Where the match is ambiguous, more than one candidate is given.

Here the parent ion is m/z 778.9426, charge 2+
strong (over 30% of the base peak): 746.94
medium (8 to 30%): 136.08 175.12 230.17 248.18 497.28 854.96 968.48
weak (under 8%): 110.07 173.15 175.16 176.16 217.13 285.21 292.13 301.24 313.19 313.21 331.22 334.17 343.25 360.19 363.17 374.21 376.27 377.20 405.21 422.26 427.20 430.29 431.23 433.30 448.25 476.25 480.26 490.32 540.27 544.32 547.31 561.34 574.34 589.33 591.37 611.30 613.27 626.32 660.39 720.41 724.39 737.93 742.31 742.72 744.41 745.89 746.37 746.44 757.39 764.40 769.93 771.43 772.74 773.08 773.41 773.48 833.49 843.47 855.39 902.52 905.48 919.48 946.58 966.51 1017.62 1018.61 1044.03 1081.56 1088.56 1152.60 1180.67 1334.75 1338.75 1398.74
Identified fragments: 376.27 [y1]; 433.30 [y2]; 490.32 [y3]; 591.37 [y4]; 720.41 [y5]; 833.49 [y6]; 946.58 [y7]; 1180.67 [y9]; 377.20 [b1]; 540.27 [b2]; 611.30 [b3]; 724.39 [b4]; 966.51 [b6]; 574.34 [y4-NH3]; 547.31 [b3-CH4SO]; 660.39 [b4-CH4SO]; 773.48 [b5-CH4SO]; 902.52 [b6-CH4SO]; 746.94 [precursor-CH4SO(2+)]; 769.93 [precursor-H2O(2+)]; 136.08 [imm Y]; 230.17 [whole tag]
Matches:
1. (tmt)-M(ox)YAIIETGGK(tmt) (0.90)
Modifications: a TMT 6/10/11-plex tag on the N-terminus, oxidation on M1 and a TMT 6/10/11-plex tag on K10; Calculated mass: 1555.8686 Da; Share of listed intensity explained: 48%; Bonds covered: 9 of 9; Protein's organism: Oceanidesulfovibrio marinus; Neutral mass: 1555.871 Da; Stretches of unproven order: none

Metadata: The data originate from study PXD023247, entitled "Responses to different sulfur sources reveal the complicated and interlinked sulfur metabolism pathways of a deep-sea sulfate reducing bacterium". The sample analysed here came from Oceanidesulfovibrio marinus. The peptides result from digestion with trypsin. Fragment spectra were generated by HCD and measured on Q Exactive Plus.